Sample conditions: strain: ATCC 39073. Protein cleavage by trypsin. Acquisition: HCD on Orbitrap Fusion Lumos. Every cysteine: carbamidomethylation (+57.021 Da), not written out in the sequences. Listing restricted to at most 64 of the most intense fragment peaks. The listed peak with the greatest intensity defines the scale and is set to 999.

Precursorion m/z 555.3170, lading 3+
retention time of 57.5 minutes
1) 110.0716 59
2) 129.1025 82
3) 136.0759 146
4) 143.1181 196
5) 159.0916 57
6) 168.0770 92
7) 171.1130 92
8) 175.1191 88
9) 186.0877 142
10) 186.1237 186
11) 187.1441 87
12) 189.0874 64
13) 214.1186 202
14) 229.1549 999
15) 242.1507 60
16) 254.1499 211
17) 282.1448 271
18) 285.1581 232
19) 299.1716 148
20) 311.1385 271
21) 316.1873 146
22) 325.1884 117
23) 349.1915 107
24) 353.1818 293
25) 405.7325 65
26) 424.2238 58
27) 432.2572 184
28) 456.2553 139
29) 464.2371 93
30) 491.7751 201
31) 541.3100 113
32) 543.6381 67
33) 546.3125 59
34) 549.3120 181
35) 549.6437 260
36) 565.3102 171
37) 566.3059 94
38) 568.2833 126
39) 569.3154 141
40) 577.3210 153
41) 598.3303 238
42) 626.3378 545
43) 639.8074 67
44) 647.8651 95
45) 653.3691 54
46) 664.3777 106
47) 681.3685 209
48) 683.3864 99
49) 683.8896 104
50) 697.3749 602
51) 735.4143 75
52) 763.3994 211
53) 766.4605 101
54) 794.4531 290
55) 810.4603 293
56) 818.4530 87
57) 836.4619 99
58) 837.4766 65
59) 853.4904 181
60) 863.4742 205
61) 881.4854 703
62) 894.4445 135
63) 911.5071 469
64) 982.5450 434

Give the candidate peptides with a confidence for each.
QGIAVNVATLAGHGSIR (confidence 0.90)

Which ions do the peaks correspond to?
immonium H = 110.0716, int(GI-CO) = 143.1181, b2-H2O = 168.0770, int(GI) = 171.1130, y1 = 175.1191, b2 = 186.0877, int(VN-CO) = 186.1237, int(VN) = 214.1186, int(GIA) = 242.1507, b3-NH3 = 282.1448, y5 2+ = 285.1581, b3 = 299.1716, y7 2+ = 349.1915, b4-NH3 = 353.1818, y8 2+ = 405.7325, y4 = 432.2572, y9 2+ = 456.2553, y10 2+ = 491.7751, y11 2+ = 541.3100, precursor-H2O 3+ = 549.3120, precursor-NH3 3+ = 549.6437, b6-H2O = 565.3102, y5 = 569.3154, y12 2+ = 598.3303, y6 = 626.3378, y13 2+ = 647.8651, b7-H2O = 664.3777, y14 2+ = 683.3864, y14 2+ 13C = 683.8896, y7 = 697.3749, b8-H2O = 735.4143, y8 = 810.4603, b9-H2O = 836.4619, y9 = 911.5071, y10 = 982.5450

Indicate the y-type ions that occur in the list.
y1, y4, y5, y6, y7, y8, y9, y10, y11, y12, y13 and y14.

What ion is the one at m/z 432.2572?
Peak at m/z 432.2572, assigned y4: the last 4 residues (GSIR), charge 1+.